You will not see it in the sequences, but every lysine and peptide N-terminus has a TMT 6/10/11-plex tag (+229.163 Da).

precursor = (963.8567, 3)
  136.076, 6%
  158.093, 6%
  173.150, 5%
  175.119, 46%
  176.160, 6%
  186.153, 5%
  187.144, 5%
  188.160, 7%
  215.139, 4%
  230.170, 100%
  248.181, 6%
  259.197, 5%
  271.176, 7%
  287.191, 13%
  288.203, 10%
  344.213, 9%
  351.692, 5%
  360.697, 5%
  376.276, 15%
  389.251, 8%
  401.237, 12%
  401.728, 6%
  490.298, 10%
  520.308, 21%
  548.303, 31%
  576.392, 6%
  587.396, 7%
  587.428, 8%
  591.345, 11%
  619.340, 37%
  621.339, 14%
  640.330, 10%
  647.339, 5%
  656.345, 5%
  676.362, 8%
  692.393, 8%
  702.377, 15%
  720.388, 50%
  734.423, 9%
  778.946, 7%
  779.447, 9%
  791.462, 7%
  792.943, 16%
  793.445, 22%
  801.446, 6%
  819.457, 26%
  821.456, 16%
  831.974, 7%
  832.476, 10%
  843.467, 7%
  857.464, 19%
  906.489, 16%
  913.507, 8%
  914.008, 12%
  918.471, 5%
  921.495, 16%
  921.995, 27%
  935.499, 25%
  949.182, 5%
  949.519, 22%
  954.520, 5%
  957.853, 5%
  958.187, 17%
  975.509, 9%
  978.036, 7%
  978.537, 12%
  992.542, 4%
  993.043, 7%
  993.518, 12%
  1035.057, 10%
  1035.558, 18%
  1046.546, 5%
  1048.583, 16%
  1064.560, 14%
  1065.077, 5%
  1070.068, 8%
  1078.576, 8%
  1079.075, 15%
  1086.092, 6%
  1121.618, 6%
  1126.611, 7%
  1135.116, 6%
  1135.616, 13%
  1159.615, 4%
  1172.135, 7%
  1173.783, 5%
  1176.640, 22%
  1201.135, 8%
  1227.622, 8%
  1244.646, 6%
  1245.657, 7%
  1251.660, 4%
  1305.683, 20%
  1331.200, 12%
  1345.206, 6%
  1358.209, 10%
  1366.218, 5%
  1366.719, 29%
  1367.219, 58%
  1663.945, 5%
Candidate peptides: {"GGGFATVSSAYKEQLNSLMTTLR": 0.99}
Theoretical neutral mass: 2888.5472 Da
Intensity explained: 73%
Bond coverage: 22 of 22
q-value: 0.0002
Neutral mass: 2888.548 Da
Residues the ladder does not order: none
Peak annotations: tag ion at 230.170; b6 at 720.388; y1 at 175.119; b5 at 619.340; b4 at 548.303; b14²⁺ 13C at 921.995; b7 at 819.457; y8 at 935.499; b12²⁺ 13C at 793.445; y10 at 1176.640; a4 at 520.308; y11 at 1305.683; b13²⁺ at 857.464; b16²⁺ 13C at 1035.558; precursor-NH3³⁺ at 958.187; b12²⁺ at 792.943; b14²⁺ at 921.495; b8 at 906.489; y7 at 821.456; y9 at 1048.583; b17²⁺ 13C at 1079.075; b6-H2O at 702.377; b10 at 1064.560; y5 at 621.339; b18²⁺ 13C at 1135.616; b1 at 287.191; b3 at 401.237; y13²⁺ 13C at 914.008; b9 at 993.518; b15²⁺ 13C at 978.537; a5 at 591.345; y4 at 490.298; y2 at 288.203; y12²⁺ 13C at 832.476; b16²⁺ at 1035.057; b9-H2O at 975.509; b2 at 344.213; y6 at 734.423; b11 at 1227.622; b17²⁺ at 1078.576; y3 at 389.251; y13²⁺ at 913.507; a6 at 692.393; b17-NH3²⁺ at 1070.068; y12²⁺ at 831.974; y2-NH3 at 271.176; y15²⁺ 13C at 993.043; b18-NH3²⁺ at 1126.611; b15²⁺ at 978.036; a7 at 791.462; imm. Y at 136.076; y1-NH3 at 158.093; b18²⁺ at 1135.116; b7-H2O at 801.446; y8-NH3 at 918.471; int TL-CO at 187.144; a1 at 259.197; b10-H2O at 1046.546; precursor-H2O³⁺ at 957.853; y15²⁺ at 992.542; y10-NH3 at 1159.615; int TL at 215.139

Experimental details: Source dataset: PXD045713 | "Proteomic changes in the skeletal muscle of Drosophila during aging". Species sampled: Drosophila melanogaster. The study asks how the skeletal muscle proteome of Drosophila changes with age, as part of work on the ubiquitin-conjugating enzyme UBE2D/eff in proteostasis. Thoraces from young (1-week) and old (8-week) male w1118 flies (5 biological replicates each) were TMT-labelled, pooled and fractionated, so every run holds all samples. Sample details: run type: fraction series; strain: w1118; material: thorax (skeletal muscle), male; mixed conditions: age 1 week and 8 weeks; fraction: 15. The digesting enzyme was trypsin. Setup: Orbitrap Fusion, HCD.